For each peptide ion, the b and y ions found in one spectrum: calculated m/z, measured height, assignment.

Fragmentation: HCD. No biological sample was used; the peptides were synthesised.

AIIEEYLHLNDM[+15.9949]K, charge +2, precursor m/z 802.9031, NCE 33
147.113 325 y(1)
185.128 999 b(2)
294.148 496 y(2)
298.213 322 b(3)
387.184 38 y(6)²⁺
409.175 94 y(3)
427.255 159 b(4)
443.726 23 y(7)²⁺
485.256 24 b(8)²⁺
523.218 330 y(4)
525.258 50 y(8)²⁺
556.298 151 b(5)
589.779 68 y(9)²⁺
636.302 307 y(5)
654.300 96 y(10)²⁺
656.333 73 b(11)²⁺
710.842 130 y(11)²⁺
719.361 175 b(6)
767.385 72 y(12)²⁺
773.361 567 y(6)
832.445 60 b(7)
886.445 279 y(7)
969.504 129 b(8)
1049.508 259 y(8)
1082.588 73 b(9)
1178.551 264 y(9)
1196.631 45 b(10)
1307.594 332 y(10)
1311.658 161 b(11)
1420.678 229 y(11)

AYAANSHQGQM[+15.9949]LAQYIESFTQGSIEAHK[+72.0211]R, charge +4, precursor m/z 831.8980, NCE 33
175.119 230 y(1)
235.108 735 b(2)
306.145 383 b(3)
375.235 187 y(2)
377.182 81 b(4)
485.259 66 y(8)²⁺
512.294 282 y(3)
514.731 181 b(10)²⁺
521.258 23 y(13)³⁺
549.289 29 y(9)²⁺
583.331 391 y(4)
588.249 417 b(11)²⁺
599.812 228 y(10)²⁺
644.791 100 b(12)²⁺
673.347 122 y(11)²⁺
680.309 76 b(13)²⁺
712.374 407 y(5)
715.316 44 b(7)
716.863 344 y(12)²⁺
717.367 168 y(18)³⁺
744.338 83 b(14)²⁺
781.384 320 y(13)²⁺
825.458 235 y(6)
825.870 76 b(15)²⁺
837.926 233 y(14)²⁺
843.374 70 b(8)
900.396 59 b(9)
912.490 243 y(7)
916.445 30 y(23)³⁺
919.458 310 y(15)²⁺
969.511 999 y(8)
983.470 221 y(25)³⁺
983.487 221 y(16)²⁺
1019.005 177 y(17)²⁺
1028.454 205 b(10)
1075.547 31 y(18)²⁺
1097.570 439 y(9)
1175.490 92 b(11)
1198.617 639 y(10)
1288.574 76 b(12)
1345.686 180 y(11)
1359.611 140 b(13)
1432.718 376 y(12)
1545.739 31 y(27)²⁺
1561.760 273 y(13)
1674.845 67 y(14)
1837.908 25 y(15)

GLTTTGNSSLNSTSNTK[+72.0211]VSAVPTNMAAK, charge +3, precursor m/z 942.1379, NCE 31
147.113 119 y(1)
171.113 71 b(2)
218.150 50 y(2)
272.160 283 b(3)
289.187 103 y(3)
366.689 26 y(7)²⁺
420.228 37 y(4)
474.256 61 b(5)
495.258 38 y(10)²⁺
534.270 26 y(5)
645.320 8 b(7)
732.371 999 y(7)
831.439 258 y(8)
902.476 54 y(9)
918.453 9 b(18)²⁺
932.468 29 b(10)
989.508 363 y(10)
1046.511 47 b(11)
1088.577 222 y(11)
1090.547 60 y(21)²⁺
1133.543 21 b(12)
1288.693 54 y(12)
1321.623 27 b(14)
1339.651 6 b(27)²⁺
1435.666 39 b(15)
1778.895 7 y(17)

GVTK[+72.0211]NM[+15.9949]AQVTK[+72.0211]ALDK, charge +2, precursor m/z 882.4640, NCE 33
147.113 235 y(1)
157.097 410 b(2)
258.145 166 b(3)
262.140 560 y(2)
375.224 436 y(3)
446.261 706 y(4)
458.261 78 b(4)
646.377 310 y(5)
747.425 999 y(6)
753.895 136 y(12)²⁺
804.419 67 y(13)²⁺
846.493 600 y(7)
974.552 455 y(8)
1045.589 920 y(9)
1192.624 411 y(10)
1306.667 690 y(11)
1506.783 66 y(12)